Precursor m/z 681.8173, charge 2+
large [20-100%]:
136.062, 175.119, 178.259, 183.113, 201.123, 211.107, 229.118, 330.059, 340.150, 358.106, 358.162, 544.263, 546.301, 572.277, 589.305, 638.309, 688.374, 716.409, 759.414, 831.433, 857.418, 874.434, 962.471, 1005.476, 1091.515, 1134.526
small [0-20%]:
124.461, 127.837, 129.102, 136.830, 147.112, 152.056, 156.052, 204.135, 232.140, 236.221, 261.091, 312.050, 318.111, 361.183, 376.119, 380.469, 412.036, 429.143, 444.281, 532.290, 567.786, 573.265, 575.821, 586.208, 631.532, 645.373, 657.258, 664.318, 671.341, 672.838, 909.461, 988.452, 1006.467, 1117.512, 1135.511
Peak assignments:
y1 175.119
y2 232.140
y3 361.183
y4 532.290
y5 589.305
y6 688.374
y7 759.414
y8 874.434
y9 1005.476
y10 1134.526
b2 229.118
b3 358.162
y5-NH3 572.277
y6-NH3 671.341
y8-NH3 857.418
y9-NH3 988.452
b2-H2O 211.107
b3-H2O 340.150
b6-H2O 657.258
a2 201.123
internal EM 261.091
internal MDA 318.111
internal EMD-H2O 358.106
internal EMD 376.119
Candidates, best first:
1. EVEMDAVGK(+43.01)EGR (90%)
Mods: carbamylation on K9
Calculated monoisotopic mass: 1361.6245 Da
Error: -3.3 ppm
Explained intensity: 52%
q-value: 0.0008
Protein match: Carbamoyl-phosphate synthase [ammonia], mitochondrial (Cps1, Q8C196)
Taxon: Mus musculus
Neutral mass: 1361.620 Da
Residues whose order the peaks leave open: E1-V2

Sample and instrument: The sample is from Mus musculus. Sample details: material: liver; time: adult; extract: 80S ribosome (monosome) proteins. Proteins were subjected to digestion with trypsin. The fragmentation method was HCD, and the measurements were made on Orbitrap Fusion Lumos.